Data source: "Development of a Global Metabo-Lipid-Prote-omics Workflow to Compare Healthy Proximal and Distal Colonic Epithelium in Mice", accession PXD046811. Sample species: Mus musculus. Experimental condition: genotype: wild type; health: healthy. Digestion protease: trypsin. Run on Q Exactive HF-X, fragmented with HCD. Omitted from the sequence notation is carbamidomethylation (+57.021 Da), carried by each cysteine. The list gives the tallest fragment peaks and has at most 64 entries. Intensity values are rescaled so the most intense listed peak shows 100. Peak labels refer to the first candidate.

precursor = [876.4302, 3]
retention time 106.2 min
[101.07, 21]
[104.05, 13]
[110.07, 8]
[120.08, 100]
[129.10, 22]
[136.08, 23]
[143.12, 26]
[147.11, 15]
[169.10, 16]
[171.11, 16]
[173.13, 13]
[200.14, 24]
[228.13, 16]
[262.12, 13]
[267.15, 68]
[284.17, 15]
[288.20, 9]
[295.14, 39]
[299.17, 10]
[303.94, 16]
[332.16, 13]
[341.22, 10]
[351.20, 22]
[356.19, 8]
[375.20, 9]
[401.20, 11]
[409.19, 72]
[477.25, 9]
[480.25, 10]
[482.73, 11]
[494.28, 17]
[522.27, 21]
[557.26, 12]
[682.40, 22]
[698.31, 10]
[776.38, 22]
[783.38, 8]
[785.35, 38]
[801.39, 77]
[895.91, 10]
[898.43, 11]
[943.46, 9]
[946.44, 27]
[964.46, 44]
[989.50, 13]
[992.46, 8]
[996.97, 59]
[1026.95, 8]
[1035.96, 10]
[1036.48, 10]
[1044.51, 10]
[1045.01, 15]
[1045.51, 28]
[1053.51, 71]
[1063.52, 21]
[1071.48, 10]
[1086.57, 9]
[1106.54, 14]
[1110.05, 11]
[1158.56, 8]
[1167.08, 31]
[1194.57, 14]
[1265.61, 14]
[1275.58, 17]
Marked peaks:
  147.11 y1+
  351.20 y3+
  480.25 y4+
  698.31 y6+
  785.35 y7+
  898.43 y8+
  1045.51 y9+
  1275.58 y11+
  895.91 y16++
  946.44 y17++
  996.97 y18++
  1053.51 y19++
  1110.05 y20++
  1167.08 y21++
  295.14 b2+
  409.19 b3+
  522.27 b4+
  129.10 y1-H2O+
  1044.51 y19-H2O++
  1045.01 y19-NH3++
  783.38 b14-NH3++
  1158.56 b21-H2O++
  267.15 a2+
  494.28 a4+
  200.14 internal NI-CO
  228.13 internal NI
  262.12 internal FN
  341.22 internal NIL
  375.20 internal FNI
  104.05 M immonium
  120.08 F immonium
First choice: FFNILTTNTDGKTEFISSMEGFK
Assignment confidence: very high
Runners-up: none found
Modifications: none
Elemental formula: C119H179N27O38S
Calculated monoisotopic mass: 2626.2625 Da
Source protein: Gamma-glutamyl hydrolase (Ggh, Q9Z0L8)
Residues: 212-234
Organism: Mus musculus
Stretches of unproven order: N8-K12, T13-E14, S18-M19, G21-F22
Likely co-fragmented peptide: AVQGMLDFDYVCSRDEPSVAAMVYPFTGDHK, charge 4, m/z 877.15; its peaks: b2+ 171.11, y2+ 284.17, b3+ 299.17, b4+ 356.19, y5+ 557.26, y7+ 801.39, y8+ 964.46, y9+ 1063.52, y10+ 1194.57, y11+ 1265.61